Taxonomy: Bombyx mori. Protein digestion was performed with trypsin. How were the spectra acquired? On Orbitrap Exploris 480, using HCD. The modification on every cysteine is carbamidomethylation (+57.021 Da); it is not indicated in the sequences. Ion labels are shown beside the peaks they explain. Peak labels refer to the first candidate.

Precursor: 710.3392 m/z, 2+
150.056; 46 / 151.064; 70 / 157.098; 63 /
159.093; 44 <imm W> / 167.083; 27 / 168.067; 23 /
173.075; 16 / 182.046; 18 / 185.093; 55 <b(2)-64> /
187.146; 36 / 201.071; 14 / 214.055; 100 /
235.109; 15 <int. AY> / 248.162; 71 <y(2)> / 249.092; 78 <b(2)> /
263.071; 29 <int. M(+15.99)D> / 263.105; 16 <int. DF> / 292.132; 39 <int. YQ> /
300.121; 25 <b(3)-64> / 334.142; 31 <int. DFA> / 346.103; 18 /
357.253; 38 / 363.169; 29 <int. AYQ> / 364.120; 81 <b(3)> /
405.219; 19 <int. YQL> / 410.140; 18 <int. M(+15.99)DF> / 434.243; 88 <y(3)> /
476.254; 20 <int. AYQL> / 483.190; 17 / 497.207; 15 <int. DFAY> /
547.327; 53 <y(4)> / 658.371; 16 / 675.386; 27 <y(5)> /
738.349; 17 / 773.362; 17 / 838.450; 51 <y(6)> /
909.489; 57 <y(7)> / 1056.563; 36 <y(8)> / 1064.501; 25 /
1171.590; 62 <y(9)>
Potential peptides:
1) TM(+15.99)DFAYQLWTK - very high
Formula: C66H94N14O19S; Monoisotopic mass: 1418.6540 Da; Mass error: +6.9 ppm; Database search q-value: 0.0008; Measured neutral mass: 1418.664 Da; Termini: one end was not made by the enzyme; Order not fixed by the main ion series: T1-M2, T10-K11